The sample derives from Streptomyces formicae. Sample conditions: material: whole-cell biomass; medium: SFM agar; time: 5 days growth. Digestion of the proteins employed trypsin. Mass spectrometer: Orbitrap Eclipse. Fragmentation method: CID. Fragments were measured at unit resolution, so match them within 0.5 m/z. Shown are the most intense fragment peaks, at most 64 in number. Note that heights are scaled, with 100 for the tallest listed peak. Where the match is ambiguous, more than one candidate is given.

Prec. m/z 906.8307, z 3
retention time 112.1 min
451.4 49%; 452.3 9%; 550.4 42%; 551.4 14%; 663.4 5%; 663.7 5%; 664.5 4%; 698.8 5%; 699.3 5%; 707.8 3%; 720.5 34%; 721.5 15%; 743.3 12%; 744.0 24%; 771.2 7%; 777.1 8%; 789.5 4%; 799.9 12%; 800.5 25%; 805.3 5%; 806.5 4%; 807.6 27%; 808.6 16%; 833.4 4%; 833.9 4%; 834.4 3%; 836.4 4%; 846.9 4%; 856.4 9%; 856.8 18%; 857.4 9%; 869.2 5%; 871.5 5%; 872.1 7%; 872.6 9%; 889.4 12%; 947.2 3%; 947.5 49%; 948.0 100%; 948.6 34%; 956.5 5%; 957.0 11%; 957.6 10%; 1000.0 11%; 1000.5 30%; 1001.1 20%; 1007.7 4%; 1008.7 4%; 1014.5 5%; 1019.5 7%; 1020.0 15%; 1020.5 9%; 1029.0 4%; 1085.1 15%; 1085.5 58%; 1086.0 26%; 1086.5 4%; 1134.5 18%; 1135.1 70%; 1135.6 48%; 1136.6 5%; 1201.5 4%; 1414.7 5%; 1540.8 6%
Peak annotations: y1 +K[TMTpro] 451.4 | y2 +V 550.4 | y4 +GL 720.5 | y5 +S 807.6 | y7 +TV 1007.7 | y15^2 948.0 | b6 1085.5 | b9 +ETV 1414.7 | b9^2 707.8 | b10^2 +A 743.3 | b11^2 +L 799.9 | b12^2 +L 856.8 | b14^2 +TV 956.5 | b15^2 +S 1000.0 | b17^2 +GL 1085.1 | b18^2 +V 1135.1 | y5-H2O 789.5 | b9-H2O^2 698.8 | b16-H2O^2 1019.5 | y2 isotope 551.4 | y4 isotope 721.5 | y5 isotope 808.6
Hits: {"[TMTpro]-FEEDEMETVALLTVSGLVK[TMTpro]": "99%"}
Formula: C109[13C]14H202N22[15N]4O39S
Calculated monoisotopic mass: 2717.4694 Da
Error: +0.3 ppm
Matched intensity: 52%
Cleavages seen: 10 of 18
Taxon: Streptomyces formicae
Precursor neutral mass: 2717.470 Da